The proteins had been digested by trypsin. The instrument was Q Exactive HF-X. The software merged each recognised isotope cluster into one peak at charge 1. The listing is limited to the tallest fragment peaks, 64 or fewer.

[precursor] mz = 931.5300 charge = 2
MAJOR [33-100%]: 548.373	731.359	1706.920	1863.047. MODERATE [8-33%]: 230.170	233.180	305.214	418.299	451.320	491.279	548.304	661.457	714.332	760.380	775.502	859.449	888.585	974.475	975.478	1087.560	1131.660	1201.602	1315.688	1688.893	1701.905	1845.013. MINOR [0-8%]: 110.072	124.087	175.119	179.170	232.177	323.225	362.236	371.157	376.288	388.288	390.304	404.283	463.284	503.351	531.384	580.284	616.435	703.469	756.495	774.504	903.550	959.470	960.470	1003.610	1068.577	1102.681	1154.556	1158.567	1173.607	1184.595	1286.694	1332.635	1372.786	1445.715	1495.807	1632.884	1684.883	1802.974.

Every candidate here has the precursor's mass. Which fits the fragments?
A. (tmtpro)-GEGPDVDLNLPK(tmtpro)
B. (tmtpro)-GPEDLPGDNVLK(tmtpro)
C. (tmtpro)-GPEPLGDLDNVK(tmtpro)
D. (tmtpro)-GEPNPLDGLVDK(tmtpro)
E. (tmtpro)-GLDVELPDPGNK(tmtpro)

The answer is A, (tmtpro)-GEGPDVDLNLPK(tmtpro).

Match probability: 0.99
Fragment ions: 548.37: y2, 1201.60: b9, 760.38: b5, 975.48: b7 13C, 491.28: b2, 974.48: b7, 305.21: intact tag, 888.59: y5, 661.46: y3, 451.32: y1, 859.45: b6, 775.50: y4, 1087.56: b8, 548.30: b3, 362.24: b1, 1003.61: y6, 1102.68: y7, 463.28: a2, 1173.61: a9